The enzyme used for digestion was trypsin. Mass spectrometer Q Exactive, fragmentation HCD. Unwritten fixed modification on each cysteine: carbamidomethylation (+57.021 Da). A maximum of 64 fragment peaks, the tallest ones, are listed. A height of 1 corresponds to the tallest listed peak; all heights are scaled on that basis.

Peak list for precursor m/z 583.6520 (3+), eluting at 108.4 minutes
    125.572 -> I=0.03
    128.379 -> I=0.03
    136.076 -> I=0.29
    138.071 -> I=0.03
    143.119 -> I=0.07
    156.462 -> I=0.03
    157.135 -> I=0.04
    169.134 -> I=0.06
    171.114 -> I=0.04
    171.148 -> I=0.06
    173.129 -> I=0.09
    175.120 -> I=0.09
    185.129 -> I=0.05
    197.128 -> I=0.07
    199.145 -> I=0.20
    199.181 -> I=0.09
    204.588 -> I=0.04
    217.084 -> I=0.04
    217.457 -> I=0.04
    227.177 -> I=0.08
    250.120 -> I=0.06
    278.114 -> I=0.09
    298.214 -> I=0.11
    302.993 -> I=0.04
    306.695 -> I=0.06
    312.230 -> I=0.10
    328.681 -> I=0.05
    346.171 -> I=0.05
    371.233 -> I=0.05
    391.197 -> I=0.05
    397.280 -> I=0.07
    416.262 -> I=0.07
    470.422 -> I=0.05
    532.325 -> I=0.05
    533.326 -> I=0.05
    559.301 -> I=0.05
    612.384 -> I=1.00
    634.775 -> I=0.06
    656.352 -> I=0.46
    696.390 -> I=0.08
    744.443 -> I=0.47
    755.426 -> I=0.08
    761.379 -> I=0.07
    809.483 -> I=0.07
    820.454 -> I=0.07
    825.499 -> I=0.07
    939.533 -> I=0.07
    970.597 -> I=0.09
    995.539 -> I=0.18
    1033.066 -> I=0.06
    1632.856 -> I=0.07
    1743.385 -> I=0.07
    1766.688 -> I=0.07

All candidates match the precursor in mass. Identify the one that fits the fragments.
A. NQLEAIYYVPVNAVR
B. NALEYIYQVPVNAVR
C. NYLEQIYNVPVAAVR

NYLEQIYNVPVAAVR, candidate C. Matched b and y ions per candidate: 1 for A, 1 for B and 8 for C.

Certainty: 0.99
Peak labels: {"immonium Y": 136.076, "y1+": 175.120, "a2+": 250.120, "b2+": 278.114, "y6++": 306.695, "b3+": 391.197, "y4+": 416.262, "y6+": 612.384, "b6+": 761.379, "y8+": 825.499}